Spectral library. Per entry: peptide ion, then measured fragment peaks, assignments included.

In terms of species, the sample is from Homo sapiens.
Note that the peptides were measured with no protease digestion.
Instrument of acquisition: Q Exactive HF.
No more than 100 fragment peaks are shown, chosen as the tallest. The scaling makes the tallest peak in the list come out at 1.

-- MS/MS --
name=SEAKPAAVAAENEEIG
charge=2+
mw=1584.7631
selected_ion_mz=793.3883
peak_mz	I	annotation
129.102	1.00
136.075	0.71
186.076	0.51
126.055	0.45
204.087	0.45
274.091	0.40
754.403	0.35	b8
138.054	0.34
144.065	0.32
634.812	0.29	b13^2+
296.124	0.27
244.092	0.27
1025.531	0.27	b11
825.448	0.25	b9
133.061	0.25
217.081	0.25	b2
373.134	0.23	ENE internal
896.478	0.22	b10
120.081	0.21
223.108	0.19
413.225	0.18	b9^2+
1220.602	0.17
776.350	0.16
189.126	0.16	y2
784.357	0.16
110.072	0.16
171.078	0.16
300.158	0.15	y3-H2O
251.105	0.15
766.364	0.15
448.751	0.14	b10^2+
168.067	0.14
189.087	0.14	a2
1397.679	0.14	b14
1139.562	0.13	b12
147.077	0.13
785.376	0.12
167.036	0.12
121.029	0.12
655.349	0.12	b7
200.142	0.12
784.893	0.12
1221.677	0.12
722.363	0.11
828.389	0.11
610.320	0.11
259.096	0.11
982.490	0.11
279.102	0.10
240.138	0.10
998.480	0.10
570.292	0.10	b12^2+
175.073	0.10
853.413	0.10
197.046	0.10
1398.660	0.09
750.347	0.09
225.125	0.09
760.370	0.09
226.083	0.09
760.708	0.09
1268.622	0.09	b13
1016.486	0.09
937.454	0.09
626.300	0.08	b13-NH3^2+
761.405	0.08
721.370	0.08
765.380	0.08
130.050	0.08
216.137	0.08
761.036	0.08
630.320	0.08
729.378	0.08
741.390	0.08
664.312	0.08
187.075	0.08
339.208	0.08
292.102	0.08
239.114	0.08
1273.590	0.08
929.452	0.08
256.084	0.08
425.177	0.08
690.834	0.08
787.387	0.08
681.322	0.08
157.099	0.08
581.315	0.07
355.128	0.07	ENE-H2O internal
366.143	0.07
771.391	0.07
356.114	0.07
235.119	0.07
780.413	0.07
1002.008	0.07
731.355	0.07
756.371	0.07
186.121	0.07
749.361	0.07
964.464	0.07
Assignment confidence: very strong